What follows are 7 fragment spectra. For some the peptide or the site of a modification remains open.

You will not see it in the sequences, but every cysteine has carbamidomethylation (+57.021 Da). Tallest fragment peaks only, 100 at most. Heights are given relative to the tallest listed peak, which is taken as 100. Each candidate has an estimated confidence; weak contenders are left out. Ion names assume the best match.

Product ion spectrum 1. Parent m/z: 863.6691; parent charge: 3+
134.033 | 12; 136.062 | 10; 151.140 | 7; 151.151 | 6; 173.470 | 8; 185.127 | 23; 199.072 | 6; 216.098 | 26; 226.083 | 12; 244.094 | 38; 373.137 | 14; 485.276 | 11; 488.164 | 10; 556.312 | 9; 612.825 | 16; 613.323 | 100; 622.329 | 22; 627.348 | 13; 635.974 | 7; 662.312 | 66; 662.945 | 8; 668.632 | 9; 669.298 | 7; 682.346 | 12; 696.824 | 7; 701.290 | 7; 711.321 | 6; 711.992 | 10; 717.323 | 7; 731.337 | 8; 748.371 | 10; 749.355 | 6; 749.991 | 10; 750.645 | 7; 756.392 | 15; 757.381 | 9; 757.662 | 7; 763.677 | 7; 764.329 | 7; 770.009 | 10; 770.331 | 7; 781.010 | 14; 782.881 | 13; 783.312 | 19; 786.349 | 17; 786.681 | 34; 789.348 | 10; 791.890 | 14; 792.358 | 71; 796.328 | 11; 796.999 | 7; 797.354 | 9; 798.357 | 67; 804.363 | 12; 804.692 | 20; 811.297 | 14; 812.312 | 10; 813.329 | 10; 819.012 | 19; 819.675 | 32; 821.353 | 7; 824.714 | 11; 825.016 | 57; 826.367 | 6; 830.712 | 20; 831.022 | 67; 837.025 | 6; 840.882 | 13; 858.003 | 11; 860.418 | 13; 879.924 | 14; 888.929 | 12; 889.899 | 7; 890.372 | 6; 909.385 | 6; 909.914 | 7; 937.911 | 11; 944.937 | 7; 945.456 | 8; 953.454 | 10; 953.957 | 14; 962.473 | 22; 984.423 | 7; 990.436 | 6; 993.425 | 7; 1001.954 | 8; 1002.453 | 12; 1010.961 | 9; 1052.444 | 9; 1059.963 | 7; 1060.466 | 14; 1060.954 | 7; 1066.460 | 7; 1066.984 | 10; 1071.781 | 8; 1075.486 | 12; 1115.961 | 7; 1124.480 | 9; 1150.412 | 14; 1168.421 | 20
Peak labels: 185.127 = y1; 216.098 = a2; 226.083 = b2-H2O; 244.094 = b2; 373.137 = b3; 485.276 = y4; 488.164 = b4; 556.312 = y5; 613.323 = y11-H3PO4^2; 627.348 = y6; 662.312 = y11^2; 696.824 = y12-H3PO4^2; 756.392 = y7; 797.354 = y14-H3PO4^2; 811.297 = b7; 812.312 = b7 M+1; 813.329 = b7 M+2; 831.022 = p-H3PO4^3; 840.882 = y15-H3PO4^2; 858.003 = p-NH3^3; 937.911 = y17-H3PO4^2; 962.473 = y9-H3PO4; 1002.453 = y18-H3PO4^2; 1059.963 = y19-H3PO4^2; 1060.466 = y9; 1124.480 = y20-H3PO4^2; 1168.421 = b11-H3PO4
Suggested sequence: NEEDEGHSNSS[Phospho]PR[Label:13C(6)15N(4)]HS[Phospho]EAATAQR[Label:13C(6)15N(4)]
Estimated confidence: fairly confident

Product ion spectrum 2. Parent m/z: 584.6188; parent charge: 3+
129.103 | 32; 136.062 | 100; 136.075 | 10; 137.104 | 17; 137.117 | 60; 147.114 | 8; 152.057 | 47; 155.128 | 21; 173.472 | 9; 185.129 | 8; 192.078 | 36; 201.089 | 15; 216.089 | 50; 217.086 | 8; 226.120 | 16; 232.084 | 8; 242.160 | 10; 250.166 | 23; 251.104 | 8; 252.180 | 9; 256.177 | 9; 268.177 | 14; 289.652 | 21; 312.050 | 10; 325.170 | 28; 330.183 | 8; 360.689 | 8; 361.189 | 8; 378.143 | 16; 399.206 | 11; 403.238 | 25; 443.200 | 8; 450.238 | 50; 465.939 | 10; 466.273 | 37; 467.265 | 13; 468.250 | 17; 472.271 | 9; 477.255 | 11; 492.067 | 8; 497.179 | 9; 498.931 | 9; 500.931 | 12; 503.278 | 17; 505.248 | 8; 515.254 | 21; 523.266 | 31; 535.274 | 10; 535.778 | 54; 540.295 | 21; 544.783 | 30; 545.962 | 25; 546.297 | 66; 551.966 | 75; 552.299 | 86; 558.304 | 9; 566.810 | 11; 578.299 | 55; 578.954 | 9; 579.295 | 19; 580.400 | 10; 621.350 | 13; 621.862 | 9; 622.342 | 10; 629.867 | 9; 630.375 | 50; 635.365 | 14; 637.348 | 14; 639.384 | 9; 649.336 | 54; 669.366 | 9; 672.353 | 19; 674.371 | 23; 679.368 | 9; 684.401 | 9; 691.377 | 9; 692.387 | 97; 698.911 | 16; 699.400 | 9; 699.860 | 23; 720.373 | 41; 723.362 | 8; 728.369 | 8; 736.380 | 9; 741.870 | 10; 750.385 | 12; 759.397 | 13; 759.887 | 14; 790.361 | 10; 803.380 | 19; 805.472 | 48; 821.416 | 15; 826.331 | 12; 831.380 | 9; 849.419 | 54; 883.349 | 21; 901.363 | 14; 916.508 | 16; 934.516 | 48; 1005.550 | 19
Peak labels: 137.117 = y1-H2O; 155.128 = y1; 256.177 = y2; 289.652 = b5^2; 325.170 = b6^2; 360.689 = b7^2; 403.238 = y8-H3PO4^2; 450.238 = b4; 503.278 = y10-H3PO4^2; 544.783 = b11-H2O^2; 551.966 = p-H3PO4^3; 552.299 = p-H3PO4^3 M+1; 578.299 = b5; 578.954 = p-NH3^3; 579.295 = p-NH3^3 M+1; 635.365 = y6-H3PO4; 649.336 = b6; 692.387 = y7-H3PO4; 699.860 = b14-H3PO4^2; 720.373 = b7; 750.385 = b15-H3PO4^2; 790.361 = y7; 805.472 = y8-H3PO4; 821.416 = a8; 849.419 = b8; 934.516 = y9-H3PO4; 1005.550 = y10-H3PO4
Suggested sequence: R[Label:13C(6)15N(4)]APDQAAEIGSR[Label:13C(6)15N(4)]GS[Phospho]TK[Label:13C(6)15N(2)]
Estimated confidence: tentative
Close rivals: R[Label:13C(6)15N(4)]APDQAAEIGS[Phospho]R[Label:13C(6)15N(4)]GSTK[Label:13C(6)15N(2)] (tentative)
These differ only in where the modification sits.

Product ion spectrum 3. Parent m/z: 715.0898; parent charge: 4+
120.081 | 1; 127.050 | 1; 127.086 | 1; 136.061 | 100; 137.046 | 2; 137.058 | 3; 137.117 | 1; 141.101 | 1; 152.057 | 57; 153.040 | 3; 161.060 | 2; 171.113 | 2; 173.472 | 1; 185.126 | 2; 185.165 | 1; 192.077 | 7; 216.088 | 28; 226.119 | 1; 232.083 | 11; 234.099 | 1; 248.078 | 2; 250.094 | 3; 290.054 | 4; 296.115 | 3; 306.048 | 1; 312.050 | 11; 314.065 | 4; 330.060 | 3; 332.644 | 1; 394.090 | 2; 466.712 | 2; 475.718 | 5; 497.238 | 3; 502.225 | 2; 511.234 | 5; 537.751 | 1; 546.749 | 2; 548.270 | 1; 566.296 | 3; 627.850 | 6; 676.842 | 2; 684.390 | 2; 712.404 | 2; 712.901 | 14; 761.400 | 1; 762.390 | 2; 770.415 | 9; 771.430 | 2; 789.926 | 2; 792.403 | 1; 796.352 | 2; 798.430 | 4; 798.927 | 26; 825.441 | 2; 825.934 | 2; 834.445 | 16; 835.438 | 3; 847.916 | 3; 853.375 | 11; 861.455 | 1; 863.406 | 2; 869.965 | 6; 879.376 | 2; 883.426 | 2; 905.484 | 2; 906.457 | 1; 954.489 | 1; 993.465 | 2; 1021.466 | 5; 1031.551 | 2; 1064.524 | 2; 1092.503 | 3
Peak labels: none made
Suggested sequence: unidentified

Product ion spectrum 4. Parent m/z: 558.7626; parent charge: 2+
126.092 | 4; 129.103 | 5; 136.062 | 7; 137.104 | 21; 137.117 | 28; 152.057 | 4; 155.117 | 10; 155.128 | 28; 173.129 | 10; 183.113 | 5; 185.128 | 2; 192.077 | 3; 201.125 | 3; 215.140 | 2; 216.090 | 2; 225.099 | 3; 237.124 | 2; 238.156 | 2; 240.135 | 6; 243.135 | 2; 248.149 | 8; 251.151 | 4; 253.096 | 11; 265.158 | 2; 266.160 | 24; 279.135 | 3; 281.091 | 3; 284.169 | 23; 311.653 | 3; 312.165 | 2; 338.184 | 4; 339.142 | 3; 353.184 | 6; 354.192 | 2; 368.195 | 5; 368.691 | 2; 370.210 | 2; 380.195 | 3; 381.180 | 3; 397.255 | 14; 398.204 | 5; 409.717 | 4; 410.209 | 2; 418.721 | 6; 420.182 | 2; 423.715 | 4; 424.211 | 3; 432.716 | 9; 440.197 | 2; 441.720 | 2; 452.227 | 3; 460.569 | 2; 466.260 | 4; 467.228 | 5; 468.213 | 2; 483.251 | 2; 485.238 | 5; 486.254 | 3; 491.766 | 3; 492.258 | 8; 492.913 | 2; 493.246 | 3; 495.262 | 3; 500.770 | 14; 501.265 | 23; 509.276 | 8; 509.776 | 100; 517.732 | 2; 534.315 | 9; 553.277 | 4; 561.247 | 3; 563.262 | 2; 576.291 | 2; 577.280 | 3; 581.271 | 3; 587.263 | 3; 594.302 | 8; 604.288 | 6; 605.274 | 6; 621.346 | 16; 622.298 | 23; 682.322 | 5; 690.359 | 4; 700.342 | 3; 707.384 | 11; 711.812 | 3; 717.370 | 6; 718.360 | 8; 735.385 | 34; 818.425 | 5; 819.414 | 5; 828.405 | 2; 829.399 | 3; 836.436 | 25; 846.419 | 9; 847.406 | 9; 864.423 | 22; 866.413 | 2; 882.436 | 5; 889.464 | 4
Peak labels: 137.117 = y1-H2O; 155.128 = y1; 183.113 = b2-H3PO4; 215.140 = int(LT); 225.099 = int(SH); 243.135 = int(LE); 251.151 = int(HL); 253.096 = a2; 266.160 = y2-H2O; 281.091 = b2; 284.169 = y2; 311.653 = b6-H3PO4^2; 338.184 = int(SHL); 339.142 = int(NSH); 368.195 = y6^2; 368.691 = y6^2 M+1; 380.195 = int(HLE); 397.255 = y3; 398.204 = b4-H3PO4; 409.717 = y7-H2O^2; 410.209 = y7-NH3^2; 418.721 = y7^2; 432.716 = b8-H3PO4^2; 452.227 = int(NSHL); 466.260 = y8-H2O^2; 467.228 = int(SHLE); 485.238 = b5-H3PO4; 509.776 = p-H3PO4^2; 534.315 = y4; 621.346 = y5; 622.298 = b6-H3PO4; 717.370 = y6-H2O; 718.360 = y6-NH3; 735.385 = y6; 818.425 = y7-H2O; 819.414 = y7-NH3; 836.436 = y7; 864.423 = b8-H3PO4
Suggested sequence: S[Phospho]LTNSHLEK[Label:13C(6)15N(2)]
Estimated confidence: confident

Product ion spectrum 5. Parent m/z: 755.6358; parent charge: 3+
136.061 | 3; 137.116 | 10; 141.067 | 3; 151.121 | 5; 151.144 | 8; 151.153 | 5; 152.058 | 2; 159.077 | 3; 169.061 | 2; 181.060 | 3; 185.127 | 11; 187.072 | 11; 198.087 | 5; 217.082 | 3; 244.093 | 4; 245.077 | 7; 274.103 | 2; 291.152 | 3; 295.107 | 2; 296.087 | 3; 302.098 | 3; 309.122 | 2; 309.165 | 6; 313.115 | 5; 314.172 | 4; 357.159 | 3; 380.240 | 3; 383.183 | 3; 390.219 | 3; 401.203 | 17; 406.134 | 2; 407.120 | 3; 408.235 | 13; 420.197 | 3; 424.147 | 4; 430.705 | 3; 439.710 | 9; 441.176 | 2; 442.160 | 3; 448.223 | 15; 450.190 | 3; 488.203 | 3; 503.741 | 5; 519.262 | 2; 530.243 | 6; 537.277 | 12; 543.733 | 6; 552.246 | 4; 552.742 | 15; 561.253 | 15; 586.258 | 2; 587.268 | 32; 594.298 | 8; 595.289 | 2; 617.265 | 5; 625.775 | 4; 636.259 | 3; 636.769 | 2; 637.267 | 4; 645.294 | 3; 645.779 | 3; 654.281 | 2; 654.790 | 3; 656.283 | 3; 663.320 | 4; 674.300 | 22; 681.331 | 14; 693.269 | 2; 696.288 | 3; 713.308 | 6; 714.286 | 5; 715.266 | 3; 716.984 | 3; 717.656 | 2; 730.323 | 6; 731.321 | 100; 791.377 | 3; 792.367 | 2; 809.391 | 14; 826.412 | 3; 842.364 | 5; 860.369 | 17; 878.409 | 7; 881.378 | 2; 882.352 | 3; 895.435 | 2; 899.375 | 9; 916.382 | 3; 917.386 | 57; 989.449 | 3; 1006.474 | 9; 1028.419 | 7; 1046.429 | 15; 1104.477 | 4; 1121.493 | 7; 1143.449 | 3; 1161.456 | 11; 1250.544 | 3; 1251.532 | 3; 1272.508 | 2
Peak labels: 159.077 = int(EG-CO); 169.061 = int(EG-H2O); 185.127 = y1; 187.072 = int(EG); 217.082 = int(ES); 244.093 = int(QD); 245.077 = int(DE); 274.103 = int(EGS); 291.152 = b3-H2O; 302.098 = int(DEG); 309.165 = b3; 314.172 = y2; 357.159 = y7-H2O^2; 380.240 = a4; 401.203 = y3; 408.235 = b4; 439.710 = b9-H3PO4^2; 450.190 = y9-H2O^2; 503.741 = b10-H3PO4^2; 519.262 = b5-H2O; 530.243 = y4; 537.277 = b5; 561.253 = b11-H3PO4^2; 587.268 = y5; 594.298 = b6; 625.775 = b12-H3PO4^2; 636.259 = y12-H2O^2; 636.769 = y12-H2O^2 M+1; 654.281 = b13-H3PO4^2; 654.790 = b13-H3PO4^2 M+1; 656.283 = y6-H2O; 663.320 = b7-H2O; 674.300 = y6; 681.331 = b7; 713.308 = y7-H2O; 731.321 = y7; 791.377 = b8-H2O; 792.367 = b8-NH3; 809.391 = b8; 860.369 = y8; 878.409 = b9-H3PO4; 899.375 = y9-H2O; 917.386 = y9; 1006.474 = b10-H3PO4; 1028.419 = y10-H2O; 1046.429 = y10; 1121.493 = b11-H3PO4; 1143.449 = y11-H2O; 1161.456 = y11; 1250.544 = b12-H3PO4; 1251.532 = b12-H3PO4 M+1
Suggested sequence: K[Label:13C(6)15N(2)]GDVEGSQS[Phospho]QDEGEGSGESER[Label:13C(6)15N(4)]
Estimated confidence: confident

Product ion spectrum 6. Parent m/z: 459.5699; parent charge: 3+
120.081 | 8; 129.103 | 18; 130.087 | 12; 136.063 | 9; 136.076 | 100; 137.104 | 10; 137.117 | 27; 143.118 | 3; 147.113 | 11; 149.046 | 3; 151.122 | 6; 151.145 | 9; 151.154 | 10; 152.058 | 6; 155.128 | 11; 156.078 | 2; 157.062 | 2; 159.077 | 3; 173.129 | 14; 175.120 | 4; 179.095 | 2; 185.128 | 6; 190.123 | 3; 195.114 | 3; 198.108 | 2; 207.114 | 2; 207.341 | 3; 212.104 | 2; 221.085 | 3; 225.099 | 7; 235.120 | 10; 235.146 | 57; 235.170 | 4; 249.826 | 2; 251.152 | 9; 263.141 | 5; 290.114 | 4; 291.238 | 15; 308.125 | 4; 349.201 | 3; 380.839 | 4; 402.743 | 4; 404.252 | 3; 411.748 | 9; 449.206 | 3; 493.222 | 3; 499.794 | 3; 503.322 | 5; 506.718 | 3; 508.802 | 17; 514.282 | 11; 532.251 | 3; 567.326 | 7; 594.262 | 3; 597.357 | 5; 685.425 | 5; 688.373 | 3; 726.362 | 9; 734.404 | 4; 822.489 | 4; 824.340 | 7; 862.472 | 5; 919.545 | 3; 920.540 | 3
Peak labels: 136.076 = immonium Y; 137.117 = y1-H2O; 155.128 = y1; 195.114 = int(PP); 235.120 = int(PH); 235.146 = a2; 251.152 = int(HL); 263.141 = b2; 291.238 = y2; 349.201 = int(PDK[Label:13C(6)15N(2)]); 411.748 = y7-H3PO4^2; 503.322 = y4; 508.802 = y9-H3PO4^2; 685.425 = y6-H3PO4; 822.489 = y7-H3PO4; 919.545 = y8-H3PO4; 920.540 = y8-H3PO4 M+1
Suggested sequence: YVPPHLS[Phospho]PDK[Label:13C(6)15N(2)]K[Label:13C(6)15N(2)]
Estimated confidence: confident

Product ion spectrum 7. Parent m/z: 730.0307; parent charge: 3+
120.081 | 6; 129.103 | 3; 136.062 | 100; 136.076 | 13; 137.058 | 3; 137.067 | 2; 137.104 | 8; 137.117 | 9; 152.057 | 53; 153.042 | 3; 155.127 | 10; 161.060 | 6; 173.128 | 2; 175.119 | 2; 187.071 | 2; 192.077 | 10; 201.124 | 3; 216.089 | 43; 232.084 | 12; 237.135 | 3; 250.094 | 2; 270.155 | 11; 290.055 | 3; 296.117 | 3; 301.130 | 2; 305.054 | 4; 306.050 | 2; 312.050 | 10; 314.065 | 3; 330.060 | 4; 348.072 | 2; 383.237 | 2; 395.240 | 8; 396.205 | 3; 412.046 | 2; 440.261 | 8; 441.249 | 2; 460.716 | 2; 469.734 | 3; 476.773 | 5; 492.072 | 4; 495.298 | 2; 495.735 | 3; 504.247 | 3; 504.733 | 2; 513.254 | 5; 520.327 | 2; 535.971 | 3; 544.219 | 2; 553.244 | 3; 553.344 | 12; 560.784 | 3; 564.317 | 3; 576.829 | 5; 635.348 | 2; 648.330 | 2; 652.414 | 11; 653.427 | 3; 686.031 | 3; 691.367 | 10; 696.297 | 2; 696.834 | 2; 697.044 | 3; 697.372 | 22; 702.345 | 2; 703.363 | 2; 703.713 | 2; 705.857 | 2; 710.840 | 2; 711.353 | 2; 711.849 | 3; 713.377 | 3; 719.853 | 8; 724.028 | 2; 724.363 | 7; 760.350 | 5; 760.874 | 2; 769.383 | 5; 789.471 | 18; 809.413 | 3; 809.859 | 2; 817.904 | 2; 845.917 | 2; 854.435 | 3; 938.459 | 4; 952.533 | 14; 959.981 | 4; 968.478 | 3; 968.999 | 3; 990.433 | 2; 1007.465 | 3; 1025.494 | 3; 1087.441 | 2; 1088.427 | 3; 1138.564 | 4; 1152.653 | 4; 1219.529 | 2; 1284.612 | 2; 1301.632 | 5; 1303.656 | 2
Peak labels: 136.076 = immonium Y; 137.117 = y1-H2O; 155.127 = y1; 270.155 = y2; 383.237 = y3; 395.240 = y7^2; 440.261 = y4; 469.734 = b9-H3PO4^2; 476.773 = y8^2; 495.298 = b4; 513.254 = b10-H3PO4^2; 553.344 = y5; 564.317 = b5-H3PO4; 576.829 = y10^2; 652.414 = y6; 653.427 = y6 M+1; 697.372 = p-H3PO4^3; 713.377 = y13^2; 719.853 = b13-H3PO4^2; 724.028 = p-H2O^3; 724.363 = p-NH3^3; 769.383 = b14-H3PO4^2; 789.471 = y7; 809.413 = b8-H3PO4; 809.859 = b14-NH3^2; 854.435 = b16-H3PO4^2; 938.459 = b9-H3PO4; 952.533 = y8; 959.981 = b17^2; 1025.494 = b10-H3PO4; 1138.564 = b11-H3PO4; 1152.653 = y10; 1219.529 = b11-NH3; 1301.632 = b12-H3PO4
Suggested sequence: QR[Label:13C(6)15N(4)]SLS[Phospho]TSGESLYHVLGLDK[Label:13C(6)15N(2)]
Estimated confidence: leaning
Close rivals: QR[Label:13C(6)15N(4)]S[Phospho]LSTSGESLYHVLGLDK[Label:13C(6)15N(2)] (doubtful); QR[Label:13C(6)15N(4)]SLST[Phospho]SGESLYHVLGLDK[Label:13C(6)15N(2)] (doubtful); QR[Label:13C(6)15N(4)]SLSTS[Phospho]GESLYHVLGLDK[Label:13C(6)15N(2)] (doubtful)
These differ only in where the modification sits.

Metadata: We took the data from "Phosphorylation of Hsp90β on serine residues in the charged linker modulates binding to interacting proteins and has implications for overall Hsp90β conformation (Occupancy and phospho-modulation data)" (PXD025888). Sampled organism(s): Homo sapiens. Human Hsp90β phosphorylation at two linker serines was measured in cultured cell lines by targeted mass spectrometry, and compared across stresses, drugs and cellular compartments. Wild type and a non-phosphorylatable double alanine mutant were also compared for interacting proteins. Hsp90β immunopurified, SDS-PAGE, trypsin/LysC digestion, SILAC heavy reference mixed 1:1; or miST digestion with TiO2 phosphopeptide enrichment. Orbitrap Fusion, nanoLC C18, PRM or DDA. For these measurements the instrument was Orbitrap Fusion.